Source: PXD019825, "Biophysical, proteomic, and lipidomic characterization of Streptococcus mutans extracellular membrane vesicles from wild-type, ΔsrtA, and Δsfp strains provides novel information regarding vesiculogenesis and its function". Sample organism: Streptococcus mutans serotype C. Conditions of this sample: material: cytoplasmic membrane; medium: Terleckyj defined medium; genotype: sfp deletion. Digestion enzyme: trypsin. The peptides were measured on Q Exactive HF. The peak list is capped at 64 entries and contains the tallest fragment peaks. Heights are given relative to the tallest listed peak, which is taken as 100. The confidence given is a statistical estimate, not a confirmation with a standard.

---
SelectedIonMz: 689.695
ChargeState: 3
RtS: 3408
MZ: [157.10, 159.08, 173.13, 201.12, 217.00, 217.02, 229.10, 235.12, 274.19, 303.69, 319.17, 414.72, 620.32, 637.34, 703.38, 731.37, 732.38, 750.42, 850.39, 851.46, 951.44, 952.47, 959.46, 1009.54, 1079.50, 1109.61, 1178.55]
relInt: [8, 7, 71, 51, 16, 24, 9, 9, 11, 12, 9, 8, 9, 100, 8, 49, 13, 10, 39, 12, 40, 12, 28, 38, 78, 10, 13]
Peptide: KNM(+15.99)IEVPMVGTTIPHEVR [strong, 90%]
Molecular formula: C89H151N25O27S2
Explained intensity: 41%
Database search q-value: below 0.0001
Protein: Small ribosomal subunit protein uS5 (rpsE, P59125)
Species: Streptococcus mutans
Observed mass: 2066.063 Da
Residues whose order the peaks leave open: K1-V6, G10-T11, P14-E16, V17-R18
Interpreted peaks: y2 274.19, y5 637.34, y5 2+ 319.17, y6 750.42, y7 851.46, y9 1009.54, b6 731.37, b7 2+ 414.72, b8 959.46, y5-NH3 620.32, a6 703.38